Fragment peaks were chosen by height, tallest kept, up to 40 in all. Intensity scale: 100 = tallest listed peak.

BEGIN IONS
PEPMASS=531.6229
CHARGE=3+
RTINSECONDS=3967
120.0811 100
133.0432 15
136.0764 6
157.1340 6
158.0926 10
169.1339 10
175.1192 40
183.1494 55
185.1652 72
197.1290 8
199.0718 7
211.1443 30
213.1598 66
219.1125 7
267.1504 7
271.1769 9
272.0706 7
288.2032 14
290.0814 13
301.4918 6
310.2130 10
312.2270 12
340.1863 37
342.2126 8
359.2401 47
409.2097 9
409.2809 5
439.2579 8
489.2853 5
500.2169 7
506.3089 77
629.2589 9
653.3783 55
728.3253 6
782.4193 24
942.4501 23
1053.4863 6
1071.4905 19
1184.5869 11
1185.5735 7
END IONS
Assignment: VIVPLEC(cam)EFFALR
How sure: 99%
Also possible: none found
Modifications: carbamidomethylation on C7
Molecular formula: C75H117N17O19S
Monoisotopic mass: 1591.8432 Da
Mass error: +2.3 ppm
Matched intensity: 94%
Cleavages seen: 11 of 12
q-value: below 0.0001
Protein match: ParA family protein (OGH68_07655, A0ABY6IHD8)
Observed mass: 1591.847 Da
Marked peaks: immonium F at 120.0811; immonium C(cam) at 133.0432; y1-NH3 at 158.0926; VP-CO internal at 169.1339; y1 at 175.1192; PL-CO internal at 183.1494; a2 at 185.1652; VP internal at 197.1290; PL internal at 211.1443; b2 at 213.1598; FA internal at 219.1125; y2-NH3 at 271.1769; EC(cam)-H2O internal at 272.0706; y2 at 288.2032; EC(cam) internal at 290.0814; IVP internal at 310.2130; b3 at 312.2270; PLE internal at 340.1863; y3-NH3 at 342.2126; y3 at 359.2401; b4 at 409.2809; VPLE internal at 439.2579; y4-NH3 at 489.2853; PLEC(cam) internal at 500.2169; y4 at 506.3089; PLEC(cam)E internal at 629.2589; y5 at 653.3783; y6 at 782.4193; y7 at 942.4501; y8-H2O at 1053.4863; y8 at 1071.4905; y9 at 1184.5869

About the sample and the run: Species sampled: Streptomyces peucetius subsp. caesius. Proteins were digested with trypsin. How were the spectra acquired? On Q Exactive HF, using HCD.